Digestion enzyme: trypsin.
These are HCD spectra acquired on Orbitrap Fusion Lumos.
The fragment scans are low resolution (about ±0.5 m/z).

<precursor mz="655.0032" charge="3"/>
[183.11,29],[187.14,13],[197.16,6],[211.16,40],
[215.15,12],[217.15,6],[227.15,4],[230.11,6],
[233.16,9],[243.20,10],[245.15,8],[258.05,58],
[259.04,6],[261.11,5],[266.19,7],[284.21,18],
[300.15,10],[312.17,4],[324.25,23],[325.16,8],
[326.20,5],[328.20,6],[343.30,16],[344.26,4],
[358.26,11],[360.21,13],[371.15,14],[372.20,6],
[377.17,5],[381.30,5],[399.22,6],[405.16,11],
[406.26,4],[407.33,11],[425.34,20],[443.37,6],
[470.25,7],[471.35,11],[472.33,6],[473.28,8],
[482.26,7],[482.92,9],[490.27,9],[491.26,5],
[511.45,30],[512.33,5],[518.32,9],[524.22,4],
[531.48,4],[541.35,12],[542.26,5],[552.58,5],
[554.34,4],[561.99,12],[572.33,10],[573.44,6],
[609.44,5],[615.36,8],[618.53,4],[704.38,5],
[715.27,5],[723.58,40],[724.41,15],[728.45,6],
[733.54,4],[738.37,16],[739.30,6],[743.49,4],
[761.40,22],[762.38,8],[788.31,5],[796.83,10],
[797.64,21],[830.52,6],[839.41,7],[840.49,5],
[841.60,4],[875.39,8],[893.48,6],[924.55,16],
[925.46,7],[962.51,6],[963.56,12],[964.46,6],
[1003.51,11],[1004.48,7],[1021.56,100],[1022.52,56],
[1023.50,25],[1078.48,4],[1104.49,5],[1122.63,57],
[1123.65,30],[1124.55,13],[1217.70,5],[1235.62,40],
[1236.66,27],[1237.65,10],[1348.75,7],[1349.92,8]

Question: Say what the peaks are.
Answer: 284.21: y2, 399.22: y3, 470.25: y4, 541.35: y5, 704.38: y6, 761.40: y7, 924.55: y8, 1021.56: y9, 1122.63: y10, 561.99: y10(2+), 1235.62: y11, 618.53: y11(2+), 1348.75: y12, 723.58: y13(2+), 482.92: y13(3+), 796.83: y14(2+), 258.05: b3, 371.15: b4, 518.32: b5, 615.36: b6, 728.45: b7, 266.19: y2-18, 230.11: a3, 343.30: a4, 490.27: a5, 511.45: y9(2+) or b10-18(2+), 542.26: y5 iso1, 762.38: y7 iso1, 925.46: y8 iso1, 1022.52: y9 iso1, 1123.65: y10 iso1, 1236.66: y11 iso1

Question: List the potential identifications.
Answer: AGEIFPIITPYGYAADHK (99%)

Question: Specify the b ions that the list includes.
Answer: b3, b4, b5, b6 and b7.

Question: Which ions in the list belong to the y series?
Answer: y2, y3, y4, y5, y6, y7, y8, y9, y10, y11, y12, y13 and y14.